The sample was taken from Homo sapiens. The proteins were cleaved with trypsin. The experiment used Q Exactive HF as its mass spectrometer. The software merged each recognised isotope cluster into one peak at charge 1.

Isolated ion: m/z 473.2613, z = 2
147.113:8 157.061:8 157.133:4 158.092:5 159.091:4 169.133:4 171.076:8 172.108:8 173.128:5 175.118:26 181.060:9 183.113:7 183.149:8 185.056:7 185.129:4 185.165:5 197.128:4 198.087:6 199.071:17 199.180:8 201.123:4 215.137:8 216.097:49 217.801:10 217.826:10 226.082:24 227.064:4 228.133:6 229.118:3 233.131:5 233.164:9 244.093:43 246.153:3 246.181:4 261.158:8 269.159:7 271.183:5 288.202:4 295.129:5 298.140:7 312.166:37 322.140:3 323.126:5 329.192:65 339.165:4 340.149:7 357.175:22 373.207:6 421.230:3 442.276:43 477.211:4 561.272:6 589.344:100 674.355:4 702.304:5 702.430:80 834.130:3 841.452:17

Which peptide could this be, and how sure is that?
- NELFLPGR - 0.99

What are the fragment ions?
y(5) 589.344
y(6) 702.430
y(3) 329.192
a(2) 216.097
b(2) 244.093
y(4) 442.276
y(3)-NH3 312.166
y(1) 175.118
b(2)-H2O 226.082
b(3) 357.175
int. LF-CO 233.164
int. LF 261.158
b(3)-NH3 340.149
y(1)-NH3 158.092
b(2)-NH3 227.064
b(3)-H2O 339.165

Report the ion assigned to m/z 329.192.
Assignment for m/z 329.192: y(3), i.e. the last 3 residues (PGR), charge 1+.